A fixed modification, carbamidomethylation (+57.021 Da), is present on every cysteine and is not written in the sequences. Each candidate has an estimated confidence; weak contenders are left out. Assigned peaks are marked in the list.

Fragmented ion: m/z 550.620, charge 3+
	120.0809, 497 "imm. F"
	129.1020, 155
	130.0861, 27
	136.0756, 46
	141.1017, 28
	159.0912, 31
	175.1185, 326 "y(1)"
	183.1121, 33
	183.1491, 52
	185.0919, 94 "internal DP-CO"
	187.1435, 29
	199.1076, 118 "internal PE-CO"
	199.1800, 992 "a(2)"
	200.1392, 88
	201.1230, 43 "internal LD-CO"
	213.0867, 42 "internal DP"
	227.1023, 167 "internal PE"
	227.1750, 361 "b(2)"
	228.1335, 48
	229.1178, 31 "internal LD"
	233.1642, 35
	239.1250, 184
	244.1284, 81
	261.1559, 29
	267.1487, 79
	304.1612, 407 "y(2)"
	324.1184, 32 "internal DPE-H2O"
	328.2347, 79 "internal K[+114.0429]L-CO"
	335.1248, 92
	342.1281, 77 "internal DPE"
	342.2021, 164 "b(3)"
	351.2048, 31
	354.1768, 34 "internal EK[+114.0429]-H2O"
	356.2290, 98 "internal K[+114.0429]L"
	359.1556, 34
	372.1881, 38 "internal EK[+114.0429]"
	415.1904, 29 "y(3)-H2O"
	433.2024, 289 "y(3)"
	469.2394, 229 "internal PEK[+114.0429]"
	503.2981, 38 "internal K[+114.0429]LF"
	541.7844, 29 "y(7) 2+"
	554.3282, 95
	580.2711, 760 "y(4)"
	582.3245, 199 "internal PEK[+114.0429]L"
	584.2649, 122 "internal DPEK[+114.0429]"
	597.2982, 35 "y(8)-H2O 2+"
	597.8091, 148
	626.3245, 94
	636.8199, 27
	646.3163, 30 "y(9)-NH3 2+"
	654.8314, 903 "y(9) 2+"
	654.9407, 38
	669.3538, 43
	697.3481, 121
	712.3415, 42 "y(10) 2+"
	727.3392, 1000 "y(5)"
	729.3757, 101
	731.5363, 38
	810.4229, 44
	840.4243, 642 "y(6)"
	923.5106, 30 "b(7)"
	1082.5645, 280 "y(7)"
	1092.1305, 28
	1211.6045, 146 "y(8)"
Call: ILDPEK[+114.0429]LFFEER (prob. 0.99)
Formula: C76H116N18O23
Monoisotopic mass: 1648.8461 Da
Explained intensity: 82%
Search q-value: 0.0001
Source protein: N-acetylglucosamine-6-phosphate deacetylase (Amdhd2, Q8JZV7)
Taxon: Mus musculus

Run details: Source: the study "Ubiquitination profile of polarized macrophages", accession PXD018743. In terms of species, the sample is from Mus musculus. Experimental condition: material: macrophages; treatment: vehicle (PBS); extract: K-ε-GG ubiquitin remnant peptide enrichment. Proteins were cut into peptides with trypsin. The fragmentation method was HCD, and the measurements were made on Q Exactive.